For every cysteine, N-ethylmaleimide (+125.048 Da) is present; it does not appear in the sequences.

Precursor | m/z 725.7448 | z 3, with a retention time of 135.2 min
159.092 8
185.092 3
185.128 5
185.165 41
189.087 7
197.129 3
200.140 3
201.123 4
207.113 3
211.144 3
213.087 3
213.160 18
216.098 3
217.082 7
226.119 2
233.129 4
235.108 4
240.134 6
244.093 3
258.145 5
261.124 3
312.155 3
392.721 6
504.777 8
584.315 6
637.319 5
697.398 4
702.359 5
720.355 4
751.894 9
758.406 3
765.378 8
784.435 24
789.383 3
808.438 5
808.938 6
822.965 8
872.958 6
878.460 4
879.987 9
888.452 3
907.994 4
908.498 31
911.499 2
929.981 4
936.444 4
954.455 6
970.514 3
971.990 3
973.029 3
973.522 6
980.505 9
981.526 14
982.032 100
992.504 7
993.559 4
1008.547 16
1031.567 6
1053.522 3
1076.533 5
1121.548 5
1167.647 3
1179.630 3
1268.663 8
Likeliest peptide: LVFGNGLR(+10)PQIWPQFVQR(+10)
Reliability: confident, 99%
Other possibilities: none close
Mass error: +5.0 ppm | Explained intensity: 52% | Backbone bonds with an ion: 8 of 17 | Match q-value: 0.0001 | Observed mass: 2174.213 Da
Peak assignments: W immonium at 159.092, y1 at 185.128, a2 at 185.165, b2 at 213.160, int(PQ) at 226.119, y6^2 at 392.721, y6 at 784.435, y13^2 at 822.965, y14^2 at 879.987, y15^2 at 908.498, y7 at 970.514, y16-NH3^2 at 973.522, y16^2 at 982.032, y17^2 at 1031.567

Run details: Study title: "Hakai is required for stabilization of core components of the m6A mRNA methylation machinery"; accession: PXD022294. Sample species: Drosophila melanogaster. Experimental condition: strain: S2R+; material: cells; silac mix: Hakai knockdown (heavy) vs lacZ control knockdown (light), forward. Proteolytic enzyme: trypsin. Mass spectrometer: Q Exactive Plus. Fragmentation method: HCD.